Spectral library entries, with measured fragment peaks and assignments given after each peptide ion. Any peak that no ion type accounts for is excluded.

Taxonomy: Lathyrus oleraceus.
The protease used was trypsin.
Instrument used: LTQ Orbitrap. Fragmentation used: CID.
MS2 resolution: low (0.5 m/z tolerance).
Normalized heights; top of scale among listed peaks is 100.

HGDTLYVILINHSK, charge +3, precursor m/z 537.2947
234.10 : 7 (y2);
356.42 : 19 (y6(2+));
393.78 : 30 (b7(2+));
412.95 : 29 (y7(2+));
450.33 : 38 (b8(2+));
462.49 : 13 (y8(2+));
468.19 : 7 (y4-NH3);
485.24 : 37 (y4);
486.28 : 7 (y4 iso1);
506.59 : 15 (b9(2+));
524.21 : 26 (b5);
563.42 : 7 (b10(2+));
580.30 : 10 (y5-H2O);
581.32 : 20 (y5-NH3);
582.33 : 7 (y5-NH3 iso1);
598.32 : 91 (y5);
599.37 : 26 (y5 iso1);
687.32 : 79 (b6);
688.48 : 40 (b6 iso1);
693.39 : 8 (y6-H2O);
694.38 : 11 (y6-NH3);
711.41 : 82 (y6);
712.42 : 32 (y6 iso1);
732.64 : 17 (b13(2+));
736.92 : 12 (y13(2+));
786.33 : 100 (b7);
787.36 : 44 (b7 iso1);
807.47 : 7 (y7-NH3);
824.47 : 42 (y7);
825.48 : 17 (y7 iso1);
899.39 : 51 (b8);
900.41 : 21 (b8 iso1);
1012.43 : 8 (b9)
Probability correct: 99%

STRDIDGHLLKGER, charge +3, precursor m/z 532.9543
175.05 : 5 (y1);
358.44 : 5 (y6(2+));
361.18 : 16 (y3);
432.87 : 8 (b8-H2O(2+));
441.88 : 42 (b8(2+));
455.46 : 100 (y8(2+));
460.18 : 7 (b4);
489.33 : 32 (y4);
490.37 : 6 (y4 iso1);
498.40 : 34 (b9(2+));
512.98 : 5 (y9(2+));
545.82 : 4 (b10-H2O(2+));
554.95 : 13 (b10(2+));
569.35 : 8 (y10(2+));
602.29 : 39 (y5);
603.39 : 8 (y5 iso1);
627.06 : 4 (y11(2+));
688.32 : 70 (b6);
689.32 : 20 (b6 iso1);
712.18 : 12 (b13(2+));
715.44 : 20 (y6);
716.43 : 8 (y6 iso1);
745.35 : 6 (b7);
882.37 : 8 (b8)
Probability correct: 99%

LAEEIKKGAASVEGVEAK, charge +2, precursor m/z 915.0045
443.19 : 17 (b4);
503.29 : 21 (y5);
528.27 : 11 (a5);
556.20 : 19 (b5);
632.41 : 10 (y6);
694.15 : 14 (y14(2+));
806.63 : 30 (b16(2+));
812.50 : 27 (b7);
813.57 : 14 (b7 iso1);
818.41 : 19 (y8);
819.46 : 8 (y8 iso1);
823.12 : 9 (y16(2+));
869.47 : 8 (b8);
889.40 : 24 (y9);
890.43 : 9 (y9 iso1);
906.15 : 30 (prec-H2O(2+));
940.45 : 10 (b9);
960.44 : 12 (y10);
999.39 : 8 (y11-H2O);
1011.61 : 15 (b10);
1012.59 : 9 (b10 iso1);
1017.46 : 100 (y11);
1018.46 : 43 (y11 iso1);
1127.59 : 10 (y12-H2O);
1145.56 : 63 (y12);
1146.55 : 33 (y12 iso1);
1197.64 : 11 (b12);
1273.64 : 23 (y13);
1274.63 : 16 (y13 iso1);
1326.61 : 23 (b13);
1327.67 : 15 (b13 iso1);
1482.73 : 17 (b15);
1483.78 : 9 (b15 iso1)
Probability correct: 99%

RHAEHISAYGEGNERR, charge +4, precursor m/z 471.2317
316.30 : 42 (b5(2+) or y5(2+));
331.26 : 4 (y2);
372.85 : 10 (b6(2+));
494.26 : 8 (b4);
526.46 : 16 (y9(2+));
569.98 : 100 (y10(2+));
626.52 : 33 (y11(2+) or b11(2+));
631.30 : 22 (y5 or b5);
776.56 : 6 (b14(2+))
Probability correct: 99%